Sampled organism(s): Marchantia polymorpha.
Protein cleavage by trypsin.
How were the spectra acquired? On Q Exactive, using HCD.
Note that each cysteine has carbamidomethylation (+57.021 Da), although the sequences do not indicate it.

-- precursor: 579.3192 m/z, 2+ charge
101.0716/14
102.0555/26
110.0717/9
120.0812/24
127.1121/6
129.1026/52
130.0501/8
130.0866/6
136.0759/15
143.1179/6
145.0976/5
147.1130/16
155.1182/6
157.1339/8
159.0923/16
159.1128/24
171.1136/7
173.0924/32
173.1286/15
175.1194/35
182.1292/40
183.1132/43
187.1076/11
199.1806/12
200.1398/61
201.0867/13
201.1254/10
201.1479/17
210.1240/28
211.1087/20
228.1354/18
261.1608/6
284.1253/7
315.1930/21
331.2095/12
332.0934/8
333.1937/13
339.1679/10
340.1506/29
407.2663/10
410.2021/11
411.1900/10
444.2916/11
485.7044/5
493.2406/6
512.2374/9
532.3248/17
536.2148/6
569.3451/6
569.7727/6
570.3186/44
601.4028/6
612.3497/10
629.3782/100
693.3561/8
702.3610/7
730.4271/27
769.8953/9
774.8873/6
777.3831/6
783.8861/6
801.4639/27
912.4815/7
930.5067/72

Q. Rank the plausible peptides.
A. QVEATPPIFR (99%)

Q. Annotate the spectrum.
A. a1 at 101.07 | imm E at 102.06 | imm F at 120.08 | int. AT-CO at 145.10 | int. AT at 173.09 | y1 at 175.12 | a2 at 200.14 | int. EA at 201.09 | b2-H2O at 210.12 | b2-NH3 at 211.11 | b2 at 228.14 | int. IF at 261.16 | y5++ at 315.19 | b3-H2O at 339.17 | b3-NH3 at 340.15 | b4-H2O at 410.20 | b4-NH3 at 411.19 | b5-NH3 at 512.24 | y4 at 532.32 | parent-H2O++ at 570.32 | y5-NH3 at 612.35 | y5 at 629.38 | y6 at 730.43 | y7 at 801.46 | y8 at 930.51